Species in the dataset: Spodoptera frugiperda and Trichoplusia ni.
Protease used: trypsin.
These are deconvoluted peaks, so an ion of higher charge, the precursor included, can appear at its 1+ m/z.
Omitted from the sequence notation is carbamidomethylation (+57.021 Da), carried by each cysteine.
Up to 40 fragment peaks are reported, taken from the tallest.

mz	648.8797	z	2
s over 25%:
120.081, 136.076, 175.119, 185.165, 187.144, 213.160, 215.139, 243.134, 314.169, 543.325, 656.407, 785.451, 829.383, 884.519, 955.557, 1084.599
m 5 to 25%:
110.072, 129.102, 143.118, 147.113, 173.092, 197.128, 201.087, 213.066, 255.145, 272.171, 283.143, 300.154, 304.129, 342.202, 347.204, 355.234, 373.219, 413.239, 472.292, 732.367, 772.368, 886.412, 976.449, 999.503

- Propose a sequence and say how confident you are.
  VLEAVELAVTPR
Reliability: 99%

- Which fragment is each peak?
  175.119 [y1]; 272.171 [y2]; 373.219 [y3]; 472.292 [y4]; 543.325 [y5]; 656.407 [y6]; 785.451 [y7]; 884.519 [y8]; 955.557 [y9]; 1084.599 [y10]; 213.160 [b2]; 342.202 [b3]; 413.239 [b4]; 255.145 [y2-NH3]; 185.165 [a2]; 173.092 [internal EA-CO]; 201.087 [internal EA]; 215.139 [internal LE-CO]; 243.134 [internal LE]; 300.154 [internal EAV]; 314.169 [internal LEA]

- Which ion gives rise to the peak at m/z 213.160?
  The ion b2 accounts for m/z 213.160: the first 2 residues (VL), charge 1+.

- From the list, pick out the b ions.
  b2, b3 and b4.

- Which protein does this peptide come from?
  SFRICE_002426 (SFRICE_002426, A0A2H1WWV5, Spodoptera frugiperda), residues 1043 to 1054 (not unique: other genes encoding it, 1).

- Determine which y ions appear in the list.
  y1, y2, y3, y4, y5, y6, y7, y8, y9 and y10.